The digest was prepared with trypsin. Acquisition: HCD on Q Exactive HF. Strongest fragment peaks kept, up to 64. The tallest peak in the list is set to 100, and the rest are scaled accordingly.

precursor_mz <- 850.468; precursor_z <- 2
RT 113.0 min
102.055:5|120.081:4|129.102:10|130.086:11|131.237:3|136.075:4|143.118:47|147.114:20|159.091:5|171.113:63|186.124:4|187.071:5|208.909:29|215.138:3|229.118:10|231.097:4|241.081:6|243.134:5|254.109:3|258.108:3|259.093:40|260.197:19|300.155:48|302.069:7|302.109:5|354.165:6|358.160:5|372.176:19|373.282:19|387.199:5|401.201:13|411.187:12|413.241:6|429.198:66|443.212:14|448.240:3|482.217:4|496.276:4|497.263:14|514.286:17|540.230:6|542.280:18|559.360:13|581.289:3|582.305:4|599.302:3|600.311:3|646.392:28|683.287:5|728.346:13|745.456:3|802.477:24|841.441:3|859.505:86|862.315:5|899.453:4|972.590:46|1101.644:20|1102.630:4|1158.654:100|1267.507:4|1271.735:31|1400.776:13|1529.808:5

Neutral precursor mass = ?
From (m/z − 1.00728) × 2 we get 1698.921 Da.

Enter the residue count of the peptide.
Its length is 16 residues.

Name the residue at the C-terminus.
Lysine (K)

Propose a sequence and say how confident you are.
- AVEELGELGGVSWLLK | 99%

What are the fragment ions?
1158.65 [y11], 859.51 [y8], 429.20 [b4], 171.11 [b2], 300.16 [b3], 143.12 [a2], 972.59 [y9], 259.09 [EE internal], 1271.74 [y12], 646.39 [y5], 802.48 [y7], 1101.64 [y10], 147.11 [y1], 260.20 [y2], 373.28 [y3], 372.18 [EEL internal], 542.28 [b5], 514.29 [a5], 728.35 [b7], 559.36 [y4], 401.20 [a4], 1400.78 [y13], 411.19 [b4-H2O], 130.09 [y1-NH3], 129.10 [y1-H2O], 229.12 [VE internal], 354.17 [EEL-H2O internal], 241.08 [EE-H2O internal], 413.24 [LGEL internal], 358.16 [VEE internal], 1529.81 [y14], 102.06 [immonium E], 243.13 [EL internal], 187.07 [GE internal], 159.09 [immonium W], 231.10 [EE-CO internal], 745.46 [y6], 215.14 [EL-CO internal], 841.44 [b8], 581.29 [b6-H2O], 599.30 [b6]

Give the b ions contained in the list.
b2, b3, b4, b5, b6, b7 and b8.

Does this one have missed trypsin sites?
The peptide contains none.

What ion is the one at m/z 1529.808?
The peak at m/z 1529.808 is the ion y14, which here means the last 14 residues (EELGELGGVSWLLK), charge 1+.

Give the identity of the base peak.
m/z 1158.654 corresponds to y11, i.e. the last 11 residues (GELGGVSWLLK), charge 1+.